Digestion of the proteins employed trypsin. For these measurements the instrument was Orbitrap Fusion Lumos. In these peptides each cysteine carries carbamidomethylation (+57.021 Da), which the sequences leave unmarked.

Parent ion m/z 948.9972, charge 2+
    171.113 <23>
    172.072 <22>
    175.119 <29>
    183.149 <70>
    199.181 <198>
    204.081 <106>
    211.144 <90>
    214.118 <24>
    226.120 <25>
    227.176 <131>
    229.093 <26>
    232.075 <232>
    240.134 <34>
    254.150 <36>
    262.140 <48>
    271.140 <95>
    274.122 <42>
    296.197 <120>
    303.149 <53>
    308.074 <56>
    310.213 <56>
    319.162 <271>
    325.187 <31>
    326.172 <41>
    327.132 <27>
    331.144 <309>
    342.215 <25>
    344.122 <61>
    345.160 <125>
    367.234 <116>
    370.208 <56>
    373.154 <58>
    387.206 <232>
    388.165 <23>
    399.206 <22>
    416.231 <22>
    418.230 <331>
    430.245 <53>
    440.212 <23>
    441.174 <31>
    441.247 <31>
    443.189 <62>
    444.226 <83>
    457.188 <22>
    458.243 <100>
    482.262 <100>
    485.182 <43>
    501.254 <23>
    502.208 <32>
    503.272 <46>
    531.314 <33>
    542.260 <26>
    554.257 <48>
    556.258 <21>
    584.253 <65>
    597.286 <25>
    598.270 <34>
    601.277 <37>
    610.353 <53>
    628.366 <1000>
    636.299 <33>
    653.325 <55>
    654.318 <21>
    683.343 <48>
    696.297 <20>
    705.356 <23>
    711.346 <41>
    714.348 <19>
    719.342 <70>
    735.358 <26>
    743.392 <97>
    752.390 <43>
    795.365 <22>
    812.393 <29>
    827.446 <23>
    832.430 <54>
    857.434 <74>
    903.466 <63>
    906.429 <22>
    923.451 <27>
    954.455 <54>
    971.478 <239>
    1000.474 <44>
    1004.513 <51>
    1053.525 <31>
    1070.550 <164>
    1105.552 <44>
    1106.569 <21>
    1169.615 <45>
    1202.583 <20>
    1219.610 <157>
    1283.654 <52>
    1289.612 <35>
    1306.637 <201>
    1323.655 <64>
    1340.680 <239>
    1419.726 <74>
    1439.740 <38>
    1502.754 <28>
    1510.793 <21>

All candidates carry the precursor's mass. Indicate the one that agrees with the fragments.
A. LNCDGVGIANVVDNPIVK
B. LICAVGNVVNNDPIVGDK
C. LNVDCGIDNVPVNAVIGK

LICAVGNVVNNDPIVGDK, candidate B. Per candidate, the matched b and y ions number 1 for A, 18 for B and 0 for C.

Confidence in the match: confident, 99%
Peak annotations: {"y(6)": 628.37, "y(4)": 418.23, "y(3)": 319.16, "y(9)": 971.48, "y(13)": 1340.68, "CA internal": 232.08, "b(3)": 387.21, "a(2)": 199.18, "y(10)": 1070.55, "b(2)": 227.18, "ICA internal": 345.16, "PIVG internal": 367.23, "CA-CO internal": 204.08, "b(4)": 458.24, "PIVGD internal": 482.26, "y(7)": 743.39, "VGN internal": 271.14, "PI internal": 211.14, "ICAV internal": 444.23, "y(8)": 857.43, "PI-CO internal": 183.15, "y(13)-NH3": 1323.66, "VNND internal": 443.19, "NND internal": 344.12, "VGNV internal": 370.21, "PIV internal": 310.21, "y(9)-NH3": 954.46, "y(6)-H2O": 610.35, "a(4)": 430.25, "y(12)": 1283.65, "y(2)": 262.14, "y(11)": 1169.62, "IC internal": 274.12, "b(7)-NH3": 711.35, "DPI internal": 326.17, "y(14)": 1439.74, "y(5)": 531.31, "y(10)-NH3": 1053.53, "NNDP internal": 441.17, "NDP internal": 327.13, "NN internal": 229.09, "NV internal": 214.12, "NDPI internal": 440.21, "b(8)": 827.45, "CAVG internal": 388.17, "GN internal": 172.07, "y(15)": 1510.79}
Probably mixed in: AVCM(ox)LSNTTAISEAWAR, charge 2, m/z 948.95; its peaks: b(2) 171.11, y(1) 175.12, b(3) 331.14, y(4) 503.27, y(6) 719.34, y(7) 832.43, y(8) 903.47, y(9) 1004.51, y(11) 1219.61, y(12) 1306.64, y(13) 1419.73